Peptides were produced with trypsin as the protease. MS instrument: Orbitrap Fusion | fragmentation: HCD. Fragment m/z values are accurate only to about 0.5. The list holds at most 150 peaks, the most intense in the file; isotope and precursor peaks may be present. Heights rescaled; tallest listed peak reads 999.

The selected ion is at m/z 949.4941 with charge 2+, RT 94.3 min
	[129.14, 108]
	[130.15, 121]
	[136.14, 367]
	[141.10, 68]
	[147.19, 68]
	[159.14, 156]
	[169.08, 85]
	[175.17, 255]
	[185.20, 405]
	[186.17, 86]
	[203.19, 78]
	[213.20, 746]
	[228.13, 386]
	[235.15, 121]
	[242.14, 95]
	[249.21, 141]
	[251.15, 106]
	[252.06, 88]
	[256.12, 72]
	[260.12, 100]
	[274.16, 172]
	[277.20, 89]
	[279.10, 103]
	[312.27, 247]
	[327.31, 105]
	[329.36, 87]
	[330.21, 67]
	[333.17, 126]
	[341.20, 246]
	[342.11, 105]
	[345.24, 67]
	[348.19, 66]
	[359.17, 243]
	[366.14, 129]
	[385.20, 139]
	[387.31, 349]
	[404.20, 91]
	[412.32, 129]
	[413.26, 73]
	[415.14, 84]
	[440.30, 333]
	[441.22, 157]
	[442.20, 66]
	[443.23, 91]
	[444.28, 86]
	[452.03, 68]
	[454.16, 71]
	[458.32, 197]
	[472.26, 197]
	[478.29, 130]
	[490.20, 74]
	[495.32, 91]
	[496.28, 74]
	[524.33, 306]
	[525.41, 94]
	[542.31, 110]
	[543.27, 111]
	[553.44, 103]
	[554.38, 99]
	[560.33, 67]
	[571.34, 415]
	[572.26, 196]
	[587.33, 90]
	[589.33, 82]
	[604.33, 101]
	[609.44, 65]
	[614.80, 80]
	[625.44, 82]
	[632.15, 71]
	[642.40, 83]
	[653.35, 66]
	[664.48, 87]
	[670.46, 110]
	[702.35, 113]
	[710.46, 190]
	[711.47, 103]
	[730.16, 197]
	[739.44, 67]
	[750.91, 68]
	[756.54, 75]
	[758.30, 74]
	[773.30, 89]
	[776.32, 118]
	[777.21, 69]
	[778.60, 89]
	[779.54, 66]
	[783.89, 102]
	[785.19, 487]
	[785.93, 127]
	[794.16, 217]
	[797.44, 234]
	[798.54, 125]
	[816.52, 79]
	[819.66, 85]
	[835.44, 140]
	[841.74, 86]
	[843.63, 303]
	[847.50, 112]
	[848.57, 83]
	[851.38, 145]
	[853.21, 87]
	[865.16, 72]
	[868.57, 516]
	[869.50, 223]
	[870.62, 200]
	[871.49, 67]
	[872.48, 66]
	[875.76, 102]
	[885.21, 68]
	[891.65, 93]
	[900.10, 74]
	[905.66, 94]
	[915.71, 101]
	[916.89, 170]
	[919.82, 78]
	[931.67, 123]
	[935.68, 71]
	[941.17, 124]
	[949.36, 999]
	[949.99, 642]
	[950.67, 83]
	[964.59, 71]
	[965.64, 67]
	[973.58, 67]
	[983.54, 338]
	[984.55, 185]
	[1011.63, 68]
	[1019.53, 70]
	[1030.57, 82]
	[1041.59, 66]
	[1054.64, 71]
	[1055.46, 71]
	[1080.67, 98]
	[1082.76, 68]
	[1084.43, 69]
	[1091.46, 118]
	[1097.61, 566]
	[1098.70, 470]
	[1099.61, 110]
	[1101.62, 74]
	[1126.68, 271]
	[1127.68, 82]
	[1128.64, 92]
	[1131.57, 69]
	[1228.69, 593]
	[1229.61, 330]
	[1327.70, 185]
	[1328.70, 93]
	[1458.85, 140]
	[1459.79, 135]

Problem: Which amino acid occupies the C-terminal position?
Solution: R = arginine.

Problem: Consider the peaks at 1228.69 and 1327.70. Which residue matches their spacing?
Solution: Observed 99.01, residue mass 99.07, matched to valine (V).

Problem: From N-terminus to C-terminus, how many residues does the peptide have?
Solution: Length: 16 residues.

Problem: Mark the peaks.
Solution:
- y1 +R, 175.17
- y2 +V, 274.16
- y3 +L, 387.31
- y4 +H, 524.33
- y5 +W, 710.46
- y6 +S, 797.44
- y7 +A, 868.57
- y8 +D, 983.54
- y9 +N, 1097.61
- y10 +M, 1228.69
- y11 +V, 1327.70
- y11(2+), 664.48
- y12 +M, 1458.85
- y14(2+) +VQ, 843.63
- y15(2+) +L, 900.10
- b2 +VL, 213.20
- b3 +V, 312.27
- b4 +Q, 440.30
- b5 +M, 571.34
- b6 +V, 670.46
- b9 +MND, 1030.57
- b10 +A, 1101.62
- b5-H2O, 553.44
- b6-NH3, 653.35
- a2, 185.20
- a4, 412.32
- a6, 642.40
- imm. W, 159.14
- y4 13C, 525.41
- b5 13C, 572.26
- y5 13C, 711.47
- y6 13C, 798.54
- y7 13C, 869.50
- y8 13C, 984.55
- y9 13C, 1098.70
- y10 13C, 1229.61
- y11 13C, 1328.70
- y12 13C, 1459.79

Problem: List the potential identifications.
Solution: VLVQMVMNDASWHLVR
ID confidence: 0.99
Alternative assignments: none found

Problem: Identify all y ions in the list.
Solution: y1, y2, y3, y4, y5, y6, y7, y8, y9, y10, y11, y12, y14 and y15.

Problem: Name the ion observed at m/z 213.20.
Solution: The signal at m/z 213.20 corresponds to b2, namely the first 2 residues (VL), charge 1+.

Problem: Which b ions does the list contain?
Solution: b2, b3, b4, b5, b6, b9 and b10.

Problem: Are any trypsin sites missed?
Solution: Missed sites: 0.